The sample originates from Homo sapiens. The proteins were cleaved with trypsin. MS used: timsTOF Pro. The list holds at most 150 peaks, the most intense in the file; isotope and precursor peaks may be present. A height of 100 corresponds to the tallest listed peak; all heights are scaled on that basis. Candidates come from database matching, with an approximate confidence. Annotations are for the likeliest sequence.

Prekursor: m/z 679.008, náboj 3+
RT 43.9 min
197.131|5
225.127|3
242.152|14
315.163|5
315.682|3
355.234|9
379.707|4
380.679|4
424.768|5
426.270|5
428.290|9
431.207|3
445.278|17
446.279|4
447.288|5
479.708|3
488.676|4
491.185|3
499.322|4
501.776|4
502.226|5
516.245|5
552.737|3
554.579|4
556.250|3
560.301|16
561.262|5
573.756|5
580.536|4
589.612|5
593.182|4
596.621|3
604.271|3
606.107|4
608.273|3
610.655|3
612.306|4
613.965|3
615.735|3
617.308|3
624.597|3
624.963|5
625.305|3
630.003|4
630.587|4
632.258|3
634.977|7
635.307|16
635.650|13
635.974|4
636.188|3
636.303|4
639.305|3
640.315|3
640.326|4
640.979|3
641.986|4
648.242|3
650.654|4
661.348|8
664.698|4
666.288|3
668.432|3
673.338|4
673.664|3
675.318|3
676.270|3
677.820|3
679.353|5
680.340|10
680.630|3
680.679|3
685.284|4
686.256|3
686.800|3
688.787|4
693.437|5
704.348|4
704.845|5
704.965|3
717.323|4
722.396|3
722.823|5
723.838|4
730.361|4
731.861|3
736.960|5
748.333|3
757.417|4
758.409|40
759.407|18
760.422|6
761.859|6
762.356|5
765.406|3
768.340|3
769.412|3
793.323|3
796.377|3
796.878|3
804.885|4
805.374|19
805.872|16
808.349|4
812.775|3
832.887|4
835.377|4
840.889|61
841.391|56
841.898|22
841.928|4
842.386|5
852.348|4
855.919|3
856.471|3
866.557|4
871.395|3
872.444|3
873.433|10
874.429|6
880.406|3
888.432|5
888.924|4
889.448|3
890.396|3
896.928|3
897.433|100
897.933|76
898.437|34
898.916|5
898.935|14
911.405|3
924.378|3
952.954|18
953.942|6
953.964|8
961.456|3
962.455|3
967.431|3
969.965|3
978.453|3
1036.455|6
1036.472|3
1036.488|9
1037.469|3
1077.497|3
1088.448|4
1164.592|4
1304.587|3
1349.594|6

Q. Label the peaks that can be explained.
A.
225.127: b2-NH3
242.152: b2
315.163: y3-NH3
355.234: b3
379.707: y7^2
426.270: b4
445.278: y4
446.279: y4 iso1
560.301: y5
639.305: b11^2
661.348: y6
673.338: precursor-NH3^3
704.348: y12^2
704.845: y12^2 iso1
758.409: y7
759.407: y7 iso1
761.859: y13^2
762.356: y13^2 iso1
796.377: y14-H2O^2
796.878: y14-H2O^2 iso1
805.374: y14^2
805.872: y14^2 iso1
840.889: y15^2
841.391: y15^2 iso1
841.898: y15^2 iso2
873.433: y8
874.429: y8 iso1
888.432: y16-H2O^2
897.433: y16^2
897.933: y16^2 iso1
898.437: y16^2 iso2
898.935: y16^2 iso3
952.954: y17-NH3^2
961.456: y17^2
1164.592: y10

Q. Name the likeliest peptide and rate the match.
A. LQIASDENYKDPTN[Deamidated]LQGK (prob. 98%)

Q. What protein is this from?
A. Spectrin alpha chain, non-erythrocytic 1 (SPTAN1, Q13813), residues 64 to 81.